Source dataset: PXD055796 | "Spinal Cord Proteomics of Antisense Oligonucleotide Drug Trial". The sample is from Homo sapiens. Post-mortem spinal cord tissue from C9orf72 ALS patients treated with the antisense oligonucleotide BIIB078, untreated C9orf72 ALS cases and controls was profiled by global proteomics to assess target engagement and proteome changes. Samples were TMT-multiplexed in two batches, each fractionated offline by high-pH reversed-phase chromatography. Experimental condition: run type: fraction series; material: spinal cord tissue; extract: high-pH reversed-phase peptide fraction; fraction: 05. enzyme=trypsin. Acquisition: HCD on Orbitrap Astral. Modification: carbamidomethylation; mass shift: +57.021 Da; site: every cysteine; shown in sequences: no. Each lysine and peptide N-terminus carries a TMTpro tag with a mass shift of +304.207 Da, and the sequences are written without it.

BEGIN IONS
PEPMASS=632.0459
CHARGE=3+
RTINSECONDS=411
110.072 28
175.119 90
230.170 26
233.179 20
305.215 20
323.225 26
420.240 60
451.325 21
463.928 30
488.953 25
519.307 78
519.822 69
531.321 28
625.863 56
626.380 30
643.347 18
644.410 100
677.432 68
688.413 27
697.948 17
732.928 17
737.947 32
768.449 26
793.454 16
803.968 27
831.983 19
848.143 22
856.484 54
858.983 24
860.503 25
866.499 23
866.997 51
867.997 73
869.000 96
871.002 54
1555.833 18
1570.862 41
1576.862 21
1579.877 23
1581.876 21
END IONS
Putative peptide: DVSKPDLTAALR
Chance of being right: 99%
Formula: C71[13C]14H146N18[15N]4O25
Protein match: Vimentin (VIM, P08670)
Position in protein: 259-270
Taxon: Homo sapiens
Observed mass: 1893.116 Da
Termini: one end was not made by the enzyme
Marked peaks:
644.410 y6
175.119 y1
519.307 b2
519.822 b4++
420.240 b1
625.863 b6++
856.484 y8
737.947 y11++
531.321 y5
803.968 b10++
688.413 y10++
768.449 b9++
860.503 b11++
305.215 whole tag
732.928 b8++